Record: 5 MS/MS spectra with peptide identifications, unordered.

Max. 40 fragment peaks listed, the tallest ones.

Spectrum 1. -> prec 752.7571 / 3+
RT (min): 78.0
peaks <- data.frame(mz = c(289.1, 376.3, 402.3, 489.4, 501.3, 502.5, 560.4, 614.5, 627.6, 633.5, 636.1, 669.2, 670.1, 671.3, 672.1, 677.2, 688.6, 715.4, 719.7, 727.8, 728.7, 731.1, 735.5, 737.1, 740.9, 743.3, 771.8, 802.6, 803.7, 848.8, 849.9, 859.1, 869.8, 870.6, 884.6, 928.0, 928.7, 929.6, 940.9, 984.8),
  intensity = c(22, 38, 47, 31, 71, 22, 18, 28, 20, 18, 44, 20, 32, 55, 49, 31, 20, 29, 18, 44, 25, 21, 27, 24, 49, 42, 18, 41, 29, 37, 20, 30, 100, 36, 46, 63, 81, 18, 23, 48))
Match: [TMT6plex]-VIIAEDVDGEALSTLVLNR (good, 90%)
Chemical formula: C96[13C]4H171N24[15N]O33
Matched intensity: 44%
Cleavages seen: 8 of 18
Assigned peaks:
- y2, 289.1
- y3, 402.3
- y4, 501.3
- y4 isotope, 502.5
- y5, 614.5
- b10^2, 636.1
- b11^2, 671.3
- y6, 715.4
- b12^2, 727.8
- b13^2, 771.8
- y7, 802.6
- b15-18^2, 869.8
- b16^2, 928.0
- b17^2, 984.8

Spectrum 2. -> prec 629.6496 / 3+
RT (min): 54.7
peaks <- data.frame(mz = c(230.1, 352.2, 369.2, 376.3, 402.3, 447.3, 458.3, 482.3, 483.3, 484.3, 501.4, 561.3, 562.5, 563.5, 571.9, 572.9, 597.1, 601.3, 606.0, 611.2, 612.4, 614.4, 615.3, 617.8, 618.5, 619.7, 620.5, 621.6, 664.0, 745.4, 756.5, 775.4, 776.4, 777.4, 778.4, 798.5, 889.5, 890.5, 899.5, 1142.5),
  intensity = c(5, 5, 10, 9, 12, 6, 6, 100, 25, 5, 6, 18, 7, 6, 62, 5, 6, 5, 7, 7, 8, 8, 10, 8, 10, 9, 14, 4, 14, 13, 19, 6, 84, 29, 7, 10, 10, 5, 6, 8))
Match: [TMT6plex]-LDPNETNEIANANSR (good, 90%)
Chemical formula: C74[13C]4H128N23[15N]O30
Matched intensity: 33%
Cleavages seen: 7 of 14
Assigned peaks:
- y3, 376.3
- y4, 447.3
- b2, 458.3
- y5, 561.3
- y5 isotope, 562.5
- b8^2, 571.9
- y6-18, 614.4
- y6-17, 615.3
- b10^2, 664.0
- y7, 745.4
- b12^2, 756.5
- b5, 798.5
- b6, 899.5
- b8, 1142.5

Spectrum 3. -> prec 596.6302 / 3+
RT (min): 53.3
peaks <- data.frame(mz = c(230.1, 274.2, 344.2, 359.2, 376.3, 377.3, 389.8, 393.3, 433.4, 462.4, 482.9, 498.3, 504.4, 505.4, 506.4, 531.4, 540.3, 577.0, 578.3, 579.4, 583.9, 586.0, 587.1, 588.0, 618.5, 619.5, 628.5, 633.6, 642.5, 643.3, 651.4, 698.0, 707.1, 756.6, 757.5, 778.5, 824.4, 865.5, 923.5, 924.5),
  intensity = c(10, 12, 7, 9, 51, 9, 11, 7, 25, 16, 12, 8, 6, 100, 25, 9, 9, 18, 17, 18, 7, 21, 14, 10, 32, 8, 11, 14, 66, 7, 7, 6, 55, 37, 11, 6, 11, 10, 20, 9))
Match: DAHSQGEVVSC[Carbamidomethyl]LEK[TMT6plex] (good, 90%)
Chemical formula: C71[13C]4H123N20[15N]O27S
Matched intensity: 78%
Cleavages seen: 6 of 13
Assigned peaks:
- y1-17, 359.2
- y1, 376.3
- y1 isotope, 377.3
- y4^2, 389.8
- b4-18, 393.3
- y5^2, 433.4
- b9^2, 462.4
- y6^2, 482.9
- y2, 505.4
- y2 isotope, 506.4
- b11-18^2, 577.0
- b6-18, 578.3
- b6-17, 579.4
- b11^2, 586.0
- y3, 618.5
- y3 isotope, 619.5
- b12-18^2, 633.6
- b12^2, 642.5
- b13-18^2, 698.0
- b13^2, 707.1
- y4, 778.5
- b8, 824.4
- y5, 865.5
- b9, 923.5
- b9 isotope, 924.5

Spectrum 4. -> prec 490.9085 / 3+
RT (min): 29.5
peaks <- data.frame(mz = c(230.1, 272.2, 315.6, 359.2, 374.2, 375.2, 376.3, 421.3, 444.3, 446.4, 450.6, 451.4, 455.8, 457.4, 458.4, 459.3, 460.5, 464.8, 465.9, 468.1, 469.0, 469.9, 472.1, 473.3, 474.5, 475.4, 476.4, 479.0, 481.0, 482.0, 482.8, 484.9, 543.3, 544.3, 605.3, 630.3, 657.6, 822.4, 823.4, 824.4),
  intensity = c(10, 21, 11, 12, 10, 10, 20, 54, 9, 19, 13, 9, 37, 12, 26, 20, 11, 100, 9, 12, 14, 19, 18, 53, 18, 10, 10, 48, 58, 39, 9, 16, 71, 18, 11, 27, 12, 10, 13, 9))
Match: [TMT6plex]-HGSGSGQ[Deamidated]SPSPSR (good, 90%)
Chemical formula: C56[13C]4H96N19[15N]O23
Matched intensity: 50%
Cleavages seen: 6 of 12
Assigned peaks:
- y5^2, 272.2
- y6^2, 315.6
- y3, 359.2
- b7^2, 421.3
- y4, 446.4
- b8-18^2, 455.8
- b8^2, 464.8
- y10^2, 481.0
- y5, 543.3
- y5 isotope, 544.3
- b11^2, 605.3
- y6, 630.3
- b7-18, 823.4

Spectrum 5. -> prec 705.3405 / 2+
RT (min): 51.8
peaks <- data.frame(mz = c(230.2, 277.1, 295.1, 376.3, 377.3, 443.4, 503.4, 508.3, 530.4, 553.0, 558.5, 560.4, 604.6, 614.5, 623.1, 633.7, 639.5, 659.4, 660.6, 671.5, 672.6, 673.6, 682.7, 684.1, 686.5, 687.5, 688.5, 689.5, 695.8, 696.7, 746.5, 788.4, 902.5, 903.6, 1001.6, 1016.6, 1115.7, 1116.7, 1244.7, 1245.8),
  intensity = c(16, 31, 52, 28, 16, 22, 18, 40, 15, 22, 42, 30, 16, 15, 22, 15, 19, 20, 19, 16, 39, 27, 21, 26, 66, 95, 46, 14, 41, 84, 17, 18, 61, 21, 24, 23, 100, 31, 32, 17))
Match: [TMT6plex]-NVSTGDVNVEM[Oxidation] (firm, 99%)
Chemical formula: C54[13C]4H97N14[15N]O23S
Matched intensity: 43%
Cleavages seen: 6 of 10
Assigned peaks:
- y2-18, 277.1
- y2, 295.1
- b2, 443.4
- y4, 508.3
- b3, 530.4
- b4-17, 614.5
- prec-18^2, 696.7
- b7, 902.5
- b7 isotope, 903.6
- b8, 1016.6
- b9, 1115.7
- b9 isotope, 1116.7
- b10, 1244.7
- b10 isotope, 1245.8

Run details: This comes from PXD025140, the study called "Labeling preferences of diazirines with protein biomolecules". The biological source of the sample is Homo sapiens. Proteolysis was carried out with trypsin. The peptide ions were fragmented by CID; the mass spectrometer was Orbitrap Fusion. Fragments were measured at unit resolution, so match them within 0.5 m/z.